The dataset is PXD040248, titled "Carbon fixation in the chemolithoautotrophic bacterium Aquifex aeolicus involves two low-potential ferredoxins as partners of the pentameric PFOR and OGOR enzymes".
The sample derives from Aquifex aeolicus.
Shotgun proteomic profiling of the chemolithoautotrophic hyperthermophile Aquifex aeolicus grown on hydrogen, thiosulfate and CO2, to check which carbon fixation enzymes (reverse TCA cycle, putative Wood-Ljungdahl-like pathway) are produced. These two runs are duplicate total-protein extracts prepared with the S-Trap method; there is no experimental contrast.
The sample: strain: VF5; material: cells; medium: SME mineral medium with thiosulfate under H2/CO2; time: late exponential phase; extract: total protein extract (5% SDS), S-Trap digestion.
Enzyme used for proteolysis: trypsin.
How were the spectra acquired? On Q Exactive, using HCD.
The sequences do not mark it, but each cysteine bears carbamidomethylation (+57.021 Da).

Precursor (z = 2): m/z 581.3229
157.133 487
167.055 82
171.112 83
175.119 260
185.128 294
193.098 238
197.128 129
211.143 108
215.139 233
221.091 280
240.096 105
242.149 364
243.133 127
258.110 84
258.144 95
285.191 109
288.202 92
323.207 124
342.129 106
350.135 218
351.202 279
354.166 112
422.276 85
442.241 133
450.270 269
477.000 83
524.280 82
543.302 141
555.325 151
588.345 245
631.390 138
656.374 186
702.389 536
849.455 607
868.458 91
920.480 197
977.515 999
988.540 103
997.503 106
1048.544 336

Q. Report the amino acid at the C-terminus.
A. Arginine, written R.

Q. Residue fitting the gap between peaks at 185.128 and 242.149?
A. The step is 57.021; glycine (G) has residue mass 57.021 and matches it.

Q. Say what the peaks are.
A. {"y9": 977.52, "y7": 849.46, "y6": 702.39, "a2": 157.13, "b3": 242.15, "y10": 1048.54, "b2": 185.13, "y1": 175.12, "y5": 588.35, "b5-18": 442.24, "y2": 288.20}

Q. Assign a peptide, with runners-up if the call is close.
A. LAGAFNSNVIR - almost certain, 99%

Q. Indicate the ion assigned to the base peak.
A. The peak at m/z 977.515 is the ion y9, which here means the last 9 residues (GAFNSNVIR), charge 1+.

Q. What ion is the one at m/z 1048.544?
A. m/z 1048.544 is y10: the last 10 residues (AGAFNSNVIR), charge 1+.